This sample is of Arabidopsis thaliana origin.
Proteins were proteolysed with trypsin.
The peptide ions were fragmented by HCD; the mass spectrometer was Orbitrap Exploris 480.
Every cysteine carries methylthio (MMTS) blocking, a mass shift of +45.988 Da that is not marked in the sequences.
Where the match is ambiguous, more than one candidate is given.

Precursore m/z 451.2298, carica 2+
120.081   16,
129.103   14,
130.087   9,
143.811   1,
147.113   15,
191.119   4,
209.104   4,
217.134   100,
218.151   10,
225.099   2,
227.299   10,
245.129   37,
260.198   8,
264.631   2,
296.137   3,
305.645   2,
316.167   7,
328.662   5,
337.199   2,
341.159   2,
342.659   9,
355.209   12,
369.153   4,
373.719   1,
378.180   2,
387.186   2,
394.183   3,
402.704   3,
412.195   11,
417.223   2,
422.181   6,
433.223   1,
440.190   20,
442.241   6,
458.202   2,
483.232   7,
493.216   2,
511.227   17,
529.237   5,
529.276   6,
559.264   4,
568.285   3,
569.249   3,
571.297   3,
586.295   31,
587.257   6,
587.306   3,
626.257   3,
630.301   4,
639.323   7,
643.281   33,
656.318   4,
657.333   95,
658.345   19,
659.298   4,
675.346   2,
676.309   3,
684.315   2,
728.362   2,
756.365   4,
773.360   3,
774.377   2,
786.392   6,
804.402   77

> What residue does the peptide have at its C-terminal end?
Lysine, i.e. K.

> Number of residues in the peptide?
Length: 9 residues.

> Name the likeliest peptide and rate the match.
PFAGSSHAK
Match confidence: confident, 99%
Next best: none

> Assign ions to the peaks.
Imm-F: 120.081
y1-H2O: 129.103
y1-NH3: 130.087
y1: 147.113
HA internal: 209.104
a2: 217.134
y2: 218.151
SH internal: 225.099
b2: 245.129
SHA internal: 296.137
b3: 316.167
y3-H2O: 337.199
b7²⁺: 342.659
y3: 355.209
GSSH internal: 369.153
b8²⁺: 378.180
y8²⁺: 402.704
y4: 442.241
b6-H2O: 529.237
y5: 529.276
y6-H2O: 568.285
y6: 586.295
y7-H2O: 639.323
a7: 656.318
y7: 657.333
b7: 684.315
y8-H2O: 786.392
y8: 804.402

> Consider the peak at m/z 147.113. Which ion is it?
m/z 147.113 is y1: the last residue (K), charge 1+.

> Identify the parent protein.
Small ribosomal subunit protein uS12y (RPS23B, P49201), residues 39 to 47.